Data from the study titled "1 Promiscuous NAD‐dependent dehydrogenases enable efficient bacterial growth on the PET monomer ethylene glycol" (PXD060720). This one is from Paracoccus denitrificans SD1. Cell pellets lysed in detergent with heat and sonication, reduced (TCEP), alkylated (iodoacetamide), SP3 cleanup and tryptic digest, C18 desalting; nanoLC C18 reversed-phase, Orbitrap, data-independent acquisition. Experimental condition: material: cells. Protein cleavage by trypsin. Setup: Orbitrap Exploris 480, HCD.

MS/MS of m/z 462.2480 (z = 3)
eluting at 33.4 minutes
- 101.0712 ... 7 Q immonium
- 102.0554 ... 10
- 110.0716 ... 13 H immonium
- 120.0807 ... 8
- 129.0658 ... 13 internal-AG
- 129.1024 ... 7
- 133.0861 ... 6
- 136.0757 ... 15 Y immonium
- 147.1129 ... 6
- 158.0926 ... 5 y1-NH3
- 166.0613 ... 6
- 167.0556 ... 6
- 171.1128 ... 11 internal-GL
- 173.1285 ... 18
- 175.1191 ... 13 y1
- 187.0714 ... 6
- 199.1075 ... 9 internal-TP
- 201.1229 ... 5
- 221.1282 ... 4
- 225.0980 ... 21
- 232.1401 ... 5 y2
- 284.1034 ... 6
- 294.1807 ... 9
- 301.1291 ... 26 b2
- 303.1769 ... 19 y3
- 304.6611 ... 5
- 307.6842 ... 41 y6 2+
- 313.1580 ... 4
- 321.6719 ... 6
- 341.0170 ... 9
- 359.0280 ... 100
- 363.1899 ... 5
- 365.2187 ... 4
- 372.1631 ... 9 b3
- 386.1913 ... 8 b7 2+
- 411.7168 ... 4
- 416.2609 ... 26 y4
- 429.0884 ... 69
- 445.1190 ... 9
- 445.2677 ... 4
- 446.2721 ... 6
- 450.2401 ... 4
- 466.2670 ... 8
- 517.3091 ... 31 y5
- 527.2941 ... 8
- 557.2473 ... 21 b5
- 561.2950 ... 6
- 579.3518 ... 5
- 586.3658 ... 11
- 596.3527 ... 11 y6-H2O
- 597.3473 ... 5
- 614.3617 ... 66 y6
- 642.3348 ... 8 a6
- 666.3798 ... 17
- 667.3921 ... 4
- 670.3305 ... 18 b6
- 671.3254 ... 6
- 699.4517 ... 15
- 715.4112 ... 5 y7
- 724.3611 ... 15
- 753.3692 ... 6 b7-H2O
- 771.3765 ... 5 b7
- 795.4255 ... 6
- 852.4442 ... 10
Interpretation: YHAQGLTPTLAGR (confidence 99%)
Elemental formula: C61H97N19O18 | Precursor mass error: -2.7 ppm | Bond coverage: 10 of 12 | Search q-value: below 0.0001 | Taxon: Paracoccus denitrificans